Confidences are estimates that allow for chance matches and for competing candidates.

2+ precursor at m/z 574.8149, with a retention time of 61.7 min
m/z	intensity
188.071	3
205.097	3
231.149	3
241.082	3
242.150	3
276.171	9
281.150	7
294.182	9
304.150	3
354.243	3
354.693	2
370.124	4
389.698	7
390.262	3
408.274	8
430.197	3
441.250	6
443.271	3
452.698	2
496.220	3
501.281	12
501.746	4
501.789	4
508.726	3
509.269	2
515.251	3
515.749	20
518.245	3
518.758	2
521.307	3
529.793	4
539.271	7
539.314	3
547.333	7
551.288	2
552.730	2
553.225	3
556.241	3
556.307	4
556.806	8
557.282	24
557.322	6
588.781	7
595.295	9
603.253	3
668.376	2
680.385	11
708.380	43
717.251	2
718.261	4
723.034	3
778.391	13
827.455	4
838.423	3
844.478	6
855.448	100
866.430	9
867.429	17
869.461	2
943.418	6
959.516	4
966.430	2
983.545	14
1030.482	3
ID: (-17.03)-QRNVNIFKF
Assignment confidence: firm, 99%
Molecular formula: C54H81N15O13; Precursor mass error: +1.2 ppm; Share of listed intensity explained: 44%; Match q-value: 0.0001; Protein's organism: Homo sapiens; Neutral mass: 1147.615 Da; Stretches of unproven order: Q1-V4
Peaks accounted for: 294.18 is y2, 441.25 is y3, 668.38 is y5, 595.30 is b5, 708.38 is b6, 354.69 is b6(2+), 855.45 is b7, 983.55 is b8, 276.17 is y2-H2O, 838.42 is b7-NH3, 680.39 is a6, 827.46 is a7

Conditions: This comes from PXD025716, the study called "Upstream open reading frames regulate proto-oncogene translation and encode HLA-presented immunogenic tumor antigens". The sample is from Homo sapiens. Conditions of this sample: material: CD34-enriched hematopoietic progenitor cells from mobilized blood; clinical group: benign (no hematological malignancy); extract: HLA class I peptides (W6/32 immunoaffinity); method: nano-LC-MS/MS, Orbitrap Fusion Lumos, CID, positive. Protease: none. Fragmentation by CID.